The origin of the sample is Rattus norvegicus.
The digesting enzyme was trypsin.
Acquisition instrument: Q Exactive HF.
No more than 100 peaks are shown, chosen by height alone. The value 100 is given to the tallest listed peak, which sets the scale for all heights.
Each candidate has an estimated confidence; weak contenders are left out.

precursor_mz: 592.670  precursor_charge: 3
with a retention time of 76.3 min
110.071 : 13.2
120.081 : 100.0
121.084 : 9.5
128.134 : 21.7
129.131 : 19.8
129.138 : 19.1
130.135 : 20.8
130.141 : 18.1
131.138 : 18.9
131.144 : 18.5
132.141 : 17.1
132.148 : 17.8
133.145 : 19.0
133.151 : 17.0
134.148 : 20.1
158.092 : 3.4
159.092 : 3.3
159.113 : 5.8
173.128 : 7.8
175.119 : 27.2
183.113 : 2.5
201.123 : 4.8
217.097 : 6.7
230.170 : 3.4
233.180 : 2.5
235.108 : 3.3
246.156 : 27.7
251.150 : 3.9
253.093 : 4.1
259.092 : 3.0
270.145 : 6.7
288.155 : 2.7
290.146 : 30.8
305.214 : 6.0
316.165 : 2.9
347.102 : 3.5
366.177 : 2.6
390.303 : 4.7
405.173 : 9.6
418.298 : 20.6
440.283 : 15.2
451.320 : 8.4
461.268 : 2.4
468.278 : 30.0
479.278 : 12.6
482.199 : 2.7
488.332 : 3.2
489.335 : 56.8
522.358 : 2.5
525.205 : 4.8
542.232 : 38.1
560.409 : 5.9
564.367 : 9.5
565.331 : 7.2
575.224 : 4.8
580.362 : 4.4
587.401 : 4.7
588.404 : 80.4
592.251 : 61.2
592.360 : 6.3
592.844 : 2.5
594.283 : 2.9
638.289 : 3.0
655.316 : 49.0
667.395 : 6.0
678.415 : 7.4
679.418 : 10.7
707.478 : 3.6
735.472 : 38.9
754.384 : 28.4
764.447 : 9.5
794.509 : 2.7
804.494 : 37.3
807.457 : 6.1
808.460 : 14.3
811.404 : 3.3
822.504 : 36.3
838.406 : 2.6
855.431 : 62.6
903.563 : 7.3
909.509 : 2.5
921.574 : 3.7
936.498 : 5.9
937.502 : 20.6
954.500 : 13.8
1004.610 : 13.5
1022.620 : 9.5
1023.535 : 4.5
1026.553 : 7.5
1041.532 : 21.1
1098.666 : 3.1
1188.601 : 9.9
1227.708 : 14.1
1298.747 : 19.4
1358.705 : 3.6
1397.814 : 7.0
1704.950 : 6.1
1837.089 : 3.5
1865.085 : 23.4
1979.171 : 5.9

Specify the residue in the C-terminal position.
R = arginine.

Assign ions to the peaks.
y1 at 175.12, y2 at 290.15, y3 at 405.17, y4 at 542.23, y5 at 655.32, y6 at 754.38, y7 at 855.43, y8 at 954.50, y9 at 1041.53, y10 at 1188.60, y12 at 1358.71, b1 at 418.30, b2 at 489.34, b3 at 588.40, b4 at 735.47, b5 at 822.50, b6 at 921.57, b7 at 1022.62, y1-NH3 at 158.09, y4-NH3 at 525.21, y5-NH3 at 638.29, y7-NH3 at 838.41, y8-H2O at 936.50, b5-H2O at 804.49, b6-H2O at 903.56, b7-H2O at 1004.61, a1 at 390.30, a3 at 560.41, a4 at 707.48, a5 at 794.51, int(VT-CO) at 173.13, int(VT-H2O) at 183.11, int(VT) at 201.12, int(FS-H2O) at 217.10, int(FS) at 235.11, int(LH) at 251.15, int(HD) at 253.09, int(SVT-H2O) at 270.15, int(SVT) at 288.16, int(LHD) at 366.18, immonium H at 110.07, immonium F at 120.08, intact tag at 305.21, reporter at 128.13, reporter at 129.13, reporter at 129.14, reporter at 130.14, reporter at 130.14, reporter at 131.14, reporter at 131.14, reporter at 132.14, reporter at 132.15, reporter at 133.15, reporter at 133.15, reporter at 134.15, immonium F 13C at 121.08

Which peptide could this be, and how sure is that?
(+304.21)-IAVFSVTVLHDDR (secure)